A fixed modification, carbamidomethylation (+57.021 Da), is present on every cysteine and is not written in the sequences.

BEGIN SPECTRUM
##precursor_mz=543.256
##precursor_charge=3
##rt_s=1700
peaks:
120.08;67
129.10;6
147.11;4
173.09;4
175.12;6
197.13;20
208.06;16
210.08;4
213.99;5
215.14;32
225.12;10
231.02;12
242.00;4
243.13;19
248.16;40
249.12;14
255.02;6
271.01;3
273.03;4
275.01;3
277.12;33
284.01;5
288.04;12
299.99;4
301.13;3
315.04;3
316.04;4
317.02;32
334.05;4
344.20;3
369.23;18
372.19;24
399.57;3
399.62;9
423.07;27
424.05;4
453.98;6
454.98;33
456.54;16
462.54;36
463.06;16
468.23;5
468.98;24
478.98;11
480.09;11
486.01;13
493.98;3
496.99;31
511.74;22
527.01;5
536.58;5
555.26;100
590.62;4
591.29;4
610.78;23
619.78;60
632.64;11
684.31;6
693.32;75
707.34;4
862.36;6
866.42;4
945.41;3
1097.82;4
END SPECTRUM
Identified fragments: y1 = 147.11, y2 = 248.16, y8²⁺ = 468.23, y9²⁺ = 511.74, y10²⁺ = 555.26, y11²⁺ = 619.78, y12³⁺ = 462.54, b2 = 243.13, b6 = 693.32, y1-H2O = 129.10, y3-H2O²⁺ = 173.09, y11-H2O²⁺ = 610.78, y12-H2O²⁺ = 684.31, b2-H2O = 225.12, b3-H2O = 372.19, a2 = 215.14, int. FE-CO = 249.12, int. FE = 277.12, immonium F = 120.08
Potential peptides:
1. ELFESSTNN(deam)NKDTK - 40%
2. ELFESSTNNN(deam)KDTK - 30%
3. ELFESSTN(deam)NNKDTK - 30%
Precursor neutral mass: 1626.746 Da

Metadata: Species sampled: Homo sapiens. The protein sample was treated with trypsin for digestion. Fragmented by HCD.